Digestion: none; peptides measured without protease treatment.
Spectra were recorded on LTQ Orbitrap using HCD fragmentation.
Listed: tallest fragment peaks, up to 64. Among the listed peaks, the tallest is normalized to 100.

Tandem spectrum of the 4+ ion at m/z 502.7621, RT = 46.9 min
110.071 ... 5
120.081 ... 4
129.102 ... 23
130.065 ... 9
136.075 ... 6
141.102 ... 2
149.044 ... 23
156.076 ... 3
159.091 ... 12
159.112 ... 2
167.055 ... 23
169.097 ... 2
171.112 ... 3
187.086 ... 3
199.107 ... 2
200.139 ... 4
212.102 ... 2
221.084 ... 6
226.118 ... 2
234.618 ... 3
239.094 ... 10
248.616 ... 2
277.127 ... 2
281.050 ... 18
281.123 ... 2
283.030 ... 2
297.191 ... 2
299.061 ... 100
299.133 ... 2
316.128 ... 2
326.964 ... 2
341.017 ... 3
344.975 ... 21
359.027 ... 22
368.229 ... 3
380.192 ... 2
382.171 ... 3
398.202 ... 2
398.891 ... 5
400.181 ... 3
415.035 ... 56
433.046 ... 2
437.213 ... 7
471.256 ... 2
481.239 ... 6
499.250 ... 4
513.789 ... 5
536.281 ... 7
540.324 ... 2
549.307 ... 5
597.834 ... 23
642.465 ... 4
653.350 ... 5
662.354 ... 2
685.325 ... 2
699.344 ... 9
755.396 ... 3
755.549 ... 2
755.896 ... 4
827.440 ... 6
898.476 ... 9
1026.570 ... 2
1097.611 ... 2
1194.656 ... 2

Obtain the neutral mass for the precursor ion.
Evaluating 4 × (m/z − 1.00728) gives 2007.019 Da.

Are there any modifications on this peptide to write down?
No, there is none to report.

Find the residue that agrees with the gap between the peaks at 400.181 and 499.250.
The gap is 99.069, which matches valine (V), residue mass 99.068.

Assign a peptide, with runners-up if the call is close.
TPNSVWEPAKAKYVFRD, 0.99

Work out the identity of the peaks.
y3 (437.21), y4 (536.28), y5 (699.34), y6 (827.44), y7 (898.48), y8 (1026.57), y8^2+ (513.79), y9 (1097.61), y9^2+ (549.31), y10 (1194.66), y10^2+ (597.83), y10^3+ (398.89), y11^2+ (662.35), y12^2+ (755.40), b2 (199.11), b4 (400.18), b5 (499.25), b6 (685.33), y11-H2O^2+ (653.35), b4-H2O (382.17), b5-H2O (481.24), a2 (171.11), a5 (471.26), internal PNS-H2O (281.12), internal PAK (297.19), internal PNS (299.13), internal PAKA (368.23), internal PNSV (398.20), imm F (120.08), imm Y (136.08), imm W (159.09), y12^2+ M+1 (755.90)

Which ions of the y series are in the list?
y3, y4, y5, y6, y7, y8, y9, y10, y11 and y12.

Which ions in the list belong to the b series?
b2, b4, b5 and b6.

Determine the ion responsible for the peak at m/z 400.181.
m/z 400.181 is labelled b4, which refers to the first 4 residues (TPNS), charge 1+.